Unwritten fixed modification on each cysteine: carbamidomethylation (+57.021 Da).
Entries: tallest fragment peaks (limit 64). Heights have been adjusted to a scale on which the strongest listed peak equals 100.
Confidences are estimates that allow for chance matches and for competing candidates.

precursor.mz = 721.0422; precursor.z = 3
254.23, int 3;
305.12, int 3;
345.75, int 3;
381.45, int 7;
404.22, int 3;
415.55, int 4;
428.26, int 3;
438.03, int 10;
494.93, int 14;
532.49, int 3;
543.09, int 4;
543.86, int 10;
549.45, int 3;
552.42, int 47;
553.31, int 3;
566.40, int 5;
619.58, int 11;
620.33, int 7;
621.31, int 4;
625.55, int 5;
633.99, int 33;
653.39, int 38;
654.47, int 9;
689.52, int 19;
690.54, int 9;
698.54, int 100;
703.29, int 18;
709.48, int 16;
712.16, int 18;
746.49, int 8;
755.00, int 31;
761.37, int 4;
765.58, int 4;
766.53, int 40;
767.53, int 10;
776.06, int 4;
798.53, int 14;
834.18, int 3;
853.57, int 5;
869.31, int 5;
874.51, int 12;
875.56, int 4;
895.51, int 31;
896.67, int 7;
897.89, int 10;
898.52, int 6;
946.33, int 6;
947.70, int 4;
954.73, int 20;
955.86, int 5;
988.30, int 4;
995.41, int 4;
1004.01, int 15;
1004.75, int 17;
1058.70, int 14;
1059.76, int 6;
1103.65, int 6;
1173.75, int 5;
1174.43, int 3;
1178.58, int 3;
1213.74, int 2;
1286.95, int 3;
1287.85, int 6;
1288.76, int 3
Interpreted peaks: {"254.23": "y2", "566.40": "y5", "653.39": "y6", "766.53": "y7", "895.51": "y8", "1058.70": "y9", "1173.75": "y10", "1287.85": "y11", "345.75": "b6^2+", "761.37": "b7", "381.45": "b7^2+", "874.51": "b8", "438.03": "b8^2+", "494.93": "b9^2+", "1103.65": "b10", "552.42": "b10^2+", "633.99": "b11^2+", "698.54": "b12^2+", "755.00": "b13^2+", "798.53": "b14^2+", "897.89": "b16^2+", "954.73": "b17^2+", "1004.01": "b18^2+", "549.45": "y5-NH3", "689.52": "b12-H2O^2+", "654.47": "y6 isotope", "767.53": "y7 isotope", "875.56": "b8 isotope", "896.67": "y8 isotope", "1059.76": "y9 isotope", "1288.76": "y11 isotope"}
Assignment: SSLHHQALNDYEISQAIVK(+8.01)
Confidence: 0.99
Also possible: none
Molecular formula: C88[13C]6H149N25[15N]2O31 | Error: -0.3 ppm | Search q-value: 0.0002 | Protein match: Uncharacterized protein (NWMN_1381, A0A0H3KGK7) | Residues: 109-127 | Organism: Staphylococcus aureus | Order taken from the database: S1-Q6, Q15-A16

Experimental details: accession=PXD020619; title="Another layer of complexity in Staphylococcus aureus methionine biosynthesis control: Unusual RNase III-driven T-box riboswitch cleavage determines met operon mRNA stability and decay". Biological source: Staphylococcus aureus subsp. aureus str. Newman. Sample conditions: strain: Newman; material: cells; medium: chemically defined medium without methionine; treatment: methionine addition after methionine deprivation; dose: 10 mM methionine. The digestion used trypsin. Fragments were measured at unit resolution, so match them within 0.5 m/z.